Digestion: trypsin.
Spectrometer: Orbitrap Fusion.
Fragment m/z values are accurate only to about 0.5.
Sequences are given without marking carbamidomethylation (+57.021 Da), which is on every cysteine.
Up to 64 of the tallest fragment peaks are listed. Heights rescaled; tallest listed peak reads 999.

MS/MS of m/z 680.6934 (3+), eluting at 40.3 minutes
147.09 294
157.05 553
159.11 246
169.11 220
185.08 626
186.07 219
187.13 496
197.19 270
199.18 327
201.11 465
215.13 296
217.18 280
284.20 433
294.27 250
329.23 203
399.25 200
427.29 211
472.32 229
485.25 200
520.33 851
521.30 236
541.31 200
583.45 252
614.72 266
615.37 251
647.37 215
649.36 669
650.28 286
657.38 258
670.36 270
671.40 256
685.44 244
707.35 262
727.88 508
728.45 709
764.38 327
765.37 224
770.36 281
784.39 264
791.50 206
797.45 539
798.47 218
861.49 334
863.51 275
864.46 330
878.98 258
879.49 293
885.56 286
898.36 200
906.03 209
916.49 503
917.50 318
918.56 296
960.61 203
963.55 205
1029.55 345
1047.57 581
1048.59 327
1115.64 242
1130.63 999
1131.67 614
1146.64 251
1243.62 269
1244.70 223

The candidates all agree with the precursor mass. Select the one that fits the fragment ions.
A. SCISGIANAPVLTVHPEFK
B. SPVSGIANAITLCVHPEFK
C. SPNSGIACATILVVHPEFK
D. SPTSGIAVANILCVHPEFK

B

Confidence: confident
Matched peaks: 1130.63 = y9, 520.33 = y4, 185.08 = b2, 1131.67 = y9 13C, 157.05 = a2, 797.45 = b9, 916.49 = y7, 284.20 = b3, 1029.55 = y8, 917.50 = y7 13C, 147.09 = y1, 1243.62 = y10, 657.38 = y5, 878.98 = y16(2+), 294.27 = y2, 521.30 = y4 13C, 1244.70 = y10 13C, 798.47 = b9 13C, 329.23 = y5(2+), 399.25 = b9(2+), 898.36 = y7-H2O, 541.31 = b6